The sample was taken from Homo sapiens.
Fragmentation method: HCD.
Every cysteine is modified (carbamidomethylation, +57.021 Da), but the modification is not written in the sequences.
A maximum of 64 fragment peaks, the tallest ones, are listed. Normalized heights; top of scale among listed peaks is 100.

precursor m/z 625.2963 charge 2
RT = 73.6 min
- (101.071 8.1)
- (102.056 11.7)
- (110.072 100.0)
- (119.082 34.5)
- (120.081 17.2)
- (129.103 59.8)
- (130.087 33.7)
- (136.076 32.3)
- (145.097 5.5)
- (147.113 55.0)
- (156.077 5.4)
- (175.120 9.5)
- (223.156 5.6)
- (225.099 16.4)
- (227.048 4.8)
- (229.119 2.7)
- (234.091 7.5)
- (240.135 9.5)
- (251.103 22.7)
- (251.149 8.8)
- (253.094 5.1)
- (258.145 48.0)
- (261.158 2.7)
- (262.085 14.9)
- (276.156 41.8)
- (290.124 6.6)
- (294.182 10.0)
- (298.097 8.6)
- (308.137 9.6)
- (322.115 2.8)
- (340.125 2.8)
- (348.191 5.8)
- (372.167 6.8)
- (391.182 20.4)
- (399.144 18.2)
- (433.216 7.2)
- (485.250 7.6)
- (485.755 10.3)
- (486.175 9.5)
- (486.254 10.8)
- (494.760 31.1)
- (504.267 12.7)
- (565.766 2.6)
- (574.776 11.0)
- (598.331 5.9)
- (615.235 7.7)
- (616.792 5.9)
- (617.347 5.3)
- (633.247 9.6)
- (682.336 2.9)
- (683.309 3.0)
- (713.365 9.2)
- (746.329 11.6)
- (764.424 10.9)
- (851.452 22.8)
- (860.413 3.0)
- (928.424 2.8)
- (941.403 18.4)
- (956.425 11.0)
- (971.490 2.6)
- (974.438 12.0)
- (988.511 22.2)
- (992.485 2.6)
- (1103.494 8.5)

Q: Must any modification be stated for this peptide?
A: Yes, namely deamidation on N8.

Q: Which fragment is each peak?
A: 147.113 is y1 +K, 276.156 is y2 +E, 391.182 is y3 +N(+0.98), 504.267 is y4 +I, 617.347 is y5 +I, 764.424 is y6 +F, 851.452 is y7 +S, 988.511 is y8 +H, 494.760 is y8^2, 574.776 is y9^2 +C, 262.085 is b2 +TC, 399.144 is b3 +H, 486.175 is b4 +S, 633.247 is b5 +F, 746.329 is b6 +I, 974.438 is b8 +IN(+0.98), 1103.494 is b9 +E, 129.103 is y1-18, 130.087 is y1-17, 258.145 is y2-18, 486.254 is y4-18, 971.490 is y8-17, 485.755 is y8-18^2, 565.766 is y9-18^2, 615.235 is b5-18, 956.425 is b8-18, 234.091 is a2, 616.792 is precursor-17^2, 225.099 is internal-HS, 229.119 is internal-IN(+0.98), 261.158 is internal-FI, 298.097 is internal-CH, 348.191 is internal-SFI, 372.167 is internal-HSF, 485.250 is internal-HSFI, 102.056 is immonium E, 110.072 is immonium H, 120.081 is immonium F

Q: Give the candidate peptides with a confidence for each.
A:
  TCHSFIIN(+0.98)EK, almost certain

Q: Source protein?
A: Eukaryotic translation initiation factor 3 subunit C-like protein (EIF3CL, B5ME19), residues 752 to 761; the same sequence is also encoded elsewhere (other genes: 1).

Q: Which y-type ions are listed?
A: y1, y2, y3, y4, y5, y6, y7, y8 and y9.

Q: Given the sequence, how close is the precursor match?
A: m/z calculated: 625.2977. Resulting error: -2.3 ppm.

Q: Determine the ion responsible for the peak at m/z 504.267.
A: The peak at m/z 504.267 belongs to y4, i.e. the last 4 residues (INEK), charge 1+.